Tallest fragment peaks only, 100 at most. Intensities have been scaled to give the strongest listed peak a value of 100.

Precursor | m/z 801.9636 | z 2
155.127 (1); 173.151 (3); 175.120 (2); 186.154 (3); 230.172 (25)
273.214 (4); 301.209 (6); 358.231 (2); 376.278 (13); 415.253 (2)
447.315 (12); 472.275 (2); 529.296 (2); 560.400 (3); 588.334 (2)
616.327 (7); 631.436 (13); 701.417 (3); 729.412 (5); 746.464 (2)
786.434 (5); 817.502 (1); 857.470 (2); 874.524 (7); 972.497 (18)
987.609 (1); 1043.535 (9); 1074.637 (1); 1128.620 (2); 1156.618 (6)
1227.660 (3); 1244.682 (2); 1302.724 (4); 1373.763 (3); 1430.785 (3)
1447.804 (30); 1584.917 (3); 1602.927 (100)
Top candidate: (tmt)-AGGGGSIGADAIAK(tmt) (secure)
Modified residues: a TMT 6/10/11-plex tag on the N-terminus and a TMT 6/10/11-plex tag on K14 | Formula: C63[13C]8H121N17[15N]2O22 | Calculated monoisotopic mass: 1601.9143 Da | Bonds covered: 13 of 13 | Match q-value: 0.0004 | Protein: Probable extra-cytoplasmic solute receptor (H16_A0592, Q0KE31) | Organism: Cupriavidus necator | Measured neutral mass: 1601.913 Da
Assignments: prec = 1602.93; cleaved tag = 230.17; b10 = 972.50; y1 = 376.28; y4 = 631.44; y2 = 447.32; b11 = 1043.54; b6 = 616.33; y7 = 874.52; b12 = 1156.62; b1 = 301.21; b8 = 786.43; b7 = 729.41; a1 = 273.21; y13 = 1302.72; y3 = 560.40; b13 = 1227.66; a7 = 701.42; b2 = 358.23; b5 = 529.30; a6 = 588.33; y5 = 746.46; b3 = 415.25; b9 = 857.47; b4 = 472.28; a12 = 1128.62; y8 = 987.61; y6 = 817.50; y9 = 1074.64

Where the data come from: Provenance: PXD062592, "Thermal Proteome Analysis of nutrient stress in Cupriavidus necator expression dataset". The analysed material came from Cupriavidus necator H16. Sample conditions: strain: H16; material: cells. Enzymatic digestion was performed using trypsin. Spectra from Q Exactive. The software merged each recognised isotope cluster into one peak at charge 1.